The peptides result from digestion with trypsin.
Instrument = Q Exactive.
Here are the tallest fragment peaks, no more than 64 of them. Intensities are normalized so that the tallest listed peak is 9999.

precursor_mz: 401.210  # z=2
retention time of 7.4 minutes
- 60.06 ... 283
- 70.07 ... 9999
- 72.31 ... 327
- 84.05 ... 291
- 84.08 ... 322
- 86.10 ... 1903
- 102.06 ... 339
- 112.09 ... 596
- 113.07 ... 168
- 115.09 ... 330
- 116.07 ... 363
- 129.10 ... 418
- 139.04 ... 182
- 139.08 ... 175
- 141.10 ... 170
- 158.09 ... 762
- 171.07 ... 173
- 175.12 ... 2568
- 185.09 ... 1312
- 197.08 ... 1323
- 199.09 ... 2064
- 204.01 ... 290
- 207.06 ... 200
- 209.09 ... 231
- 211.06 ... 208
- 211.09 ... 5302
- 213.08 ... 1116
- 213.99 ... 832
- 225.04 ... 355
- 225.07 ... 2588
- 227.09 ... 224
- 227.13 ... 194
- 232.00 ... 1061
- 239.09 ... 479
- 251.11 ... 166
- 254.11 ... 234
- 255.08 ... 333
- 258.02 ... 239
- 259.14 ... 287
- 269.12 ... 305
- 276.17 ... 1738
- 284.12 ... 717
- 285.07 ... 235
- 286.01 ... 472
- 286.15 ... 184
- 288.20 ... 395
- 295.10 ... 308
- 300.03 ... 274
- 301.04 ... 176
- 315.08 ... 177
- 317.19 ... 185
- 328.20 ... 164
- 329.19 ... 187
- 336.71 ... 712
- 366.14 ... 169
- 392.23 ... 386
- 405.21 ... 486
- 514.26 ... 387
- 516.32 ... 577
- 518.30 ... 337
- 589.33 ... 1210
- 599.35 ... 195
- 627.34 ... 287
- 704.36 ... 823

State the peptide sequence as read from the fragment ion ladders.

The precursor sits at m/z 401.210 with charge 2+, so the neutral mass is 800.405 Da.

Take water plus a proton (19.018) as the start and read the y series from the C-terminus:
y1 175.12: +156.10 = R
y2 276.17: +101.05 = T
y3 405.21: +129.04 = E
y4 518.30: +113.09 = L/I
y5 589.33: +71.03 = A
y6 704.36: +115.03 = D
Final y -> MH+: 97.05 = P

The b ladder begins at 1.007 (a proton) and is read from the N-terminus:
b2 213.08: +212.07 = a gap that fits D + P (order open)
b3 284.12: +71.04 = A

The peptide in the match is PDAIETR, at 800.403 Da by calculation. The steps do not tell L from I, so the letters chosen there are not shown by the ladders.

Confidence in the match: 0.99
Peak assignments: 70.07 -> Imm-P | 175.12 -> y1 | 86.10 -> Imm-L/I | 276.17 -> y2 | 185.09 -> a2 | 589.33 -> y5 | 213.08 -> b2 | 704.36 -> y6 | 158.09 -> y1-NH3 | 284.12 -> b3 | 112.09 -> Imm-R-NH3 | 405.21 -> y3 | 102.06 -> Imm-E | 518.30 -> y4 | 84.05 -> Imm-E-H2O | 259.14 -> y2-NH3